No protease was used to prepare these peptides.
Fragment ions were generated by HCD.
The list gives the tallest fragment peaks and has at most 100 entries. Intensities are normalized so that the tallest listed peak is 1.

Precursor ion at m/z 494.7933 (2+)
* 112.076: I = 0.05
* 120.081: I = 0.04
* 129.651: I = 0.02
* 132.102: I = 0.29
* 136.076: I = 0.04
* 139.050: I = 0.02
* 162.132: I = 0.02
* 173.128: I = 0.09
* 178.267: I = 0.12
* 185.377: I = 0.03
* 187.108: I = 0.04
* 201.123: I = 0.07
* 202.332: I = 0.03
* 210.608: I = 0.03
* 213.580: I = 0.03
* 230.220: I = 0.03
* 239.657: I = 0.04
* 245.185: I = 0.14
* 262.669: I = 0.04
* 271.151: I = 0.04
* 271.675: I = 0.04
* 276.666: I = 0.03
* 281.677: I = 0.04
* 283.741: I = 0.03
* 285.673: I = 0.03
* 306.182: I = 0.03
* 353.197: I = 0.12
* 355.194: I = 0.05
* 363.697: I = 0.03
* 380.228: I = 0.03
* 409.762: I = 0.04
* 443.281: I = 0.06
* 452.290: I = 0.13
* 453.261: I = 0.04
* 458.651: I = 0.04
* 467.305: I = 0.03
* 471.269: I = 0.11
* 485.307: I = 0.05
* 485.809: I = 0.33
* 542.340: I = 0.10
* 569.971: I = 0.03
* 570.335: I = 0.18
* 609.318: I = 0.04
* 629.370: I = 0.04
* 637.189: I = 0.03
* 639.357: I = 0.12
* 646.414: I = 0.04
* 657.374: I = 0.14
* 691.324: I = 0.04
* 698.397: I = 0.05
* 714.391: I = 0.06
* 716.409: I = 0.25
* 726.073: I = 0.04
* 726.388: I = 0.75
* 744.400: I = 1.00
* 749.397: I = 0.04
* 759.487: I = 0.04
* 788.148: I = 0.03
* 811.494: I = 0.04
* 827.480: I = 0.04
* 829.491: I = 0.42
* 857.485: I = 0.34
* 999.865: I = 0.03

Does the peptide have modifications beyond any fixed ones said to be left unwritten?
The answer is no.

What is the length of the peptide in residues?
Its length is 9 residues.

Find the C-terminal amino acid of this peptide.
Leucine or isoleucine (L/I)

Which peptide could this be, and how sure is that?
NRLSVSSLL, probability 99%

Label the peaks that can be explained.
132.10	y1
245.19	y2
271.15	b2
471.27	b4
570.34	b5
285.67	b5²⁺
657.37	b6
744.40	b7
857.49	b8
453.26	b4-H2O
276.67	b5-H2O²⁺
639.36	b6-H2O
726.39	b7-H2O
363.70	b7-H2O²⁺
542.34	a5
629.37	a6
716.41	a7
829.49	a8
173.13	internal LS-CO
187.11	internal SV
201.12	internal LS

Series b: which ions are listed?
b2, b4, b5, b6, b7 and b8.

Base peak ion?
m/z 744.400 corresponds to b7, i.e. the first 7 residues (NRLSVSS), charge 1+.